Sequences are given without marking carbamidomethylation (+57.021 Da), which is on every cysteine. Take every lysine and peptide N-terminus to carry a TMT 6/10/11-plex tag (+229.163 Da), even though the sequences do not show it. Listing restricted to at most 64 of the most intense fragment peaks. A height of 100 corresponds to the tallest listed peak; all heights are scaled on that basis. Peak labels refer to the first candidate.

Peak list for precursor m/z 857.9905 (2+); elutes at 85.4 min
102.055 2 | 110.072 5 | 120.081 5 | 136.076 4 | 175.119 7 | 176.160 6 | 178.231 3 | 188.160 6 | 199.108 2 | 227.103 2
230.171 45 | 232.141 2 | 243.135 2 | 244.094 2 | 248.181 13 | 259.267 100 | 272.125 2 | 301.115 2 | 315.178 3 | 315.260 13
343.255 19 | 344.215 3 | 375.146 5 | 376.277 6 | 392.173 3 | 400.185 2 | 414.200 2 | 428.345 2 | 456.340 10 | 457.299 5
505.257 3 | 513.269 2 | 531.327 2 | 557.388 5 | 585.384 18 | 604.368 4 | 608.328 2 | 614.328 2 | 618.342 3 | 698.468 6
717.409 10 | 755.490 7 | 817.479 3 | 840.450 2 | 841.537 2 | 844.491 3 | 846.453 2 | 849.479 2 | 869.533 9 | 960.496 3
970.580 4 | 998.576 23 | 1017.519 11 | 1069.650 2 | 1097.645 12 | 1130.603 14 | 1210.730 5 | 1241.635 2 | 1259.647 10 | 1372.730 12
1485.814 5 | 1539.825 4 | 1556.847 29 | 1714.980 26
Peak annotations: {"y1": 175.12, "y2": 232.14, "y3": 392.17, "y4": 505.26, "y5": 618.34, "y6": 717.41, "y7": 846.45, "y8": 960.50, "y9": 1017.52, "y10": 1130.60, "y11": 1259.65, "y12": 1372.73, "b1": 343.26, "b2": 456.34, "b3": 585.38, "b4": 698.47, "b5": 755.49, "b6": 869.53, "b7": 998.58, "b8": 1097.65, "b9": 1210.73, "y3-NH3": 375.15, "y11-H2O": 1241.64, "a1": 315.26, "a2": 428.35, "a3": 557.39, "a6": 841.54, "a7": 970.58, "a8": 1069.65, "precursor-NH3++": 849.48, "precursor": 1714.98, "internal LE": 243.14, "internal NE": 244.09, "internal GNE": 301.12, "internal GNEV": 400.19, "internal ELGN": 414.20, "Imm-E": 102.06, "intact tag": 230.17}
Suggested sequence: LLELGNEVIICGR, tentative, 60%; LLEIGNEVIICGR, speculative, 35%
Leucine and isoleucine cannot be told apart here.

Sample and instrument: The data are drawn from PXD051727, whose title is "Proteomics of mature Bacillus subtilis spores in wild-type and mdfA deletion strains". Sampled organism(s): Bacillus subtilis PY79. The sample: strain: PY79; material: mature spores; extract: high pH reversed-phase peptide fraction; fraction: 5. Cleavage enzyme: trypsin. Recorded on Orbitrap Fusion.